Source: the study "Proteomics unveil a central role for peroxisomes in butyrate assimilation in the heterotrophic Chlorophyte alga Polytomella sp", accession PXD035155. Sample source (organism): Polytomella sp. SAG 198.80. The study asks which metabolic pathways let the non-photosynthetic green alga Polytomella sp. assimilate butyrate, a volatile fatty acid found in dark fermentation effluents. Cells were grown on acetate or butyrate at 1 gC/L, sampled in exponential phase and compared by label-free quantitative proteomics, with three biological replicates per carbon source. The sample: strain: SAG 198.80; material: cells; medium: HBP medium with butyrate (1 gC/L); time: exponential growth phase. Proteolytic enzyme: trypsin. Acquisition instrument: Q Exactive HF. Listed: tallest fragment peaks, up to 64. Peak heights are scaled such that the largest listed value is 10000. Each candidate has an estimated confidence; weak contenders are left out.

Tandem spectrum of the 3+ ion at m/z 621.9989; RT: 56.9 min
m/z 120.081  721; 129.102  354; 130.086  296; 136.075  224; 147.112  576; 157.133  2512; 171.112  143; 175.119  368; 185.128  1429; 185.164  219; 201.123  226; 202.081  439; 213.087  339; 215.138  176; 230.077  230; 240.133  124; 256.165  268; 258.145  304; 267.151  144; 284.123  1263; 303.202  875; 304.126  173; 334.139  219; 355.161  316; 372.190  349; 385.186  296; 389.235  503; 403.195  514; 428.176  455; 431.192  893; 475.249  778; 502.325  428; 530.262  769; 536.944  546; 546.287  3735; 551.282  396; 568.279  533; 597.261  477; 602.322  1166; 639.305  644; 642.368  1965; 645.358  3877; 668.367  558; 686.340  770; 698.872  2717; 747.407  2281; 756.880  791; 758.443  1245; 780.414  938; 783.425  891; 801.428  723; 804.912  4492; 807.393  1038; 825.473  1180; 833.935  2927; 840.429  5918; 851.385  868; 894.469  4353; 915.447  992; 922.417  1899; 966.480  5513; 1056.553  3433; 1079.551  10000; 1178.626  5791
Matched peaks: y1 147.112, y3 303.202, y5 475.249, y6 546.287, y7 645.358, y8 758.443, y10 966.480, y12 1178.626, y14^2 698.872, y16^2 804.912, y16^3 536.944, y17^2 840.429, b2 185.128, b3 256.165, b7 686.340, y1-18 129.102, y1-17 130.086, a2 157.133, LG internal 171.112, PD internal 213.087, GDG internal 230.077, APD internal 284.123, DAF internal 334.139, APDA internal 355.161, PDAF internal 431.192, PDAFV internal 530.262, imm(F) 120.081
Sequences that fit: {"AIAPDAFVLGEIVAGDGVK with a sodium ion in place of a proton (+21.982 Da) (unlocalised)": 0.90}